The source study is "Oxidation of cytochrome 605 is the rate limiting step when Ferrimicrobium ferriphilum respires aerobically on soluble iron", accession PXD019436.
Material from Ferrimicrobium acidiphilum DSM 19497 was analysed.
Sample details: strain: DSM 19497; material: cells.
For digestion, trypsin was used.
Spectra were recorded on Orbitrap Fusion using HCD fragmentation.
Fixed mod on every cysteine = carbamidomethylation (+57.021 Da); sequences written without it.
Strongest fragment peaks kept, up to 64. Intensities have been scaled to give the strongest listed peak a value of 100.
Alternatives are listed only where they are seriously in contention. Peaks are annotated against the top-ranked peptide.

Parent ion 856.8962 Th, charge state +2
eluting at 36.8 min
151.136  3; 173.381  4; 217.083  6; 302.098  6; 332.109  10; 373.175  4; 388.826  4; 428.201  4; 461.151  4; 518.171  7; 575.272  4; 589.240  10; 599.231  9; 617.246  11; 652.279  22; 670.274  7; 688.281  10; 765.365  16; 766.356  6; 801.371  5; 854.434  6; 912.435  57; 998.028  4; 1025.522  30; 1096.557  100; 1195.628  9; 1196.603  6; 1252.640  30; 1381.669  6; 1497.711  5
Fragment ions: b2 (217.083), int. DEG (302.098), b3 (332.109), b4 (461.151), b5 (518.171), b6-H2O (599.231), b6 (617.246), y6 (652.279), b7-H2O (670.274), b7 (688.281), y7 (765.365), b8 (801.371), y8 (912.435), y9 (1025.522), y10 (1096.557), y11 (1195.628), y12 (1252.640), y13 (1381.669)
Top candidate: TDDEGVAIFISDTSDK
Estimated probability: 99%
Competing matches: n/a
Mods: none | Molecular formula: C72H113N17O31 | Monoisotopic mass: 1711.7788 Da | Share of listed intensity explained: 85% | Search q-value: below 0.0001 | From protein: Uncharacterized protein (FEAC_05030, A0A0D8FX19) | Position in protein: 61-76 | Taxon: Ferrimicrobium acidiphilum | Precursor neutral mass: 1711.778 Da | Cleavage: one end was not made by the enzyme